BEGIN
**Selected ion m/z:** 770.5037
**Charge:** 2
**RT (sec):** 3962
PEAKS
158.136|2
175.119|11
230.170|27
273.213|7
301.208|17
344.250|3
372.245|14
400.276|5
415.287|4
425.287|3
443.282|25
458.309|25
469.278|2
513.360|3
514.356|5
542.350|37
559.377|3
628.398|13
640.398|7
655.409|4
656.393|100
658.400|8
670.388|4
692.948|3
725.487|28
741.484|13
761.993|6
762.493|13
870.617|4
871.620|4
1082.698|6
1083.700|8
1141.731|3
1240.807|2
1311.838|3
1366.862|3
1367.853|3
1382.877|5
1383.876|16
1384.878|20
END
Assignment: (tmt)-AVLK(tmt)PDGIIR [99%]
Formula: C65[13C]8H128N16[15N]2O17 | Explained intensity: 27% | Bonds covered: 6 of 9 | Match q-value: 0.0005 | Source protein: Methylase involved in ubiquinone/menaquinone biosynthesis-like (Synpcc7942_0046, Q31S91) | Residues: 150-159 | Neutral mass: 1538.993 Da | Order not shown by the fragments: P5-D6, G7-I9
Interpreted peaks: intact tag (230.170), y4 (458.309), b1 (301.208), y1 (175.119), b6 M+1 (1083.700), a1 (273.213), b6 (1082.698), parent-NH3++ (761.993), b2 (400.276), y6 (670.388), b4 M+1 (871.620), b4 (870.617), b3 (513.360)

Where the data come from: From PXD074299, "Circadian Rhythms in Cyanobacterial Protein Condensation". The sample material stems from Synechococcus elongatus PCC 7942 = FACHB-805. Sample conditions: strain: PCC 7942; time: dusk; extract: insoluble pellet fraction. The protein sample was treated with trypsin for digestion. The mass spectrometer used was Orbitrap Fusion Lumos, with HCD as the fragmentation method.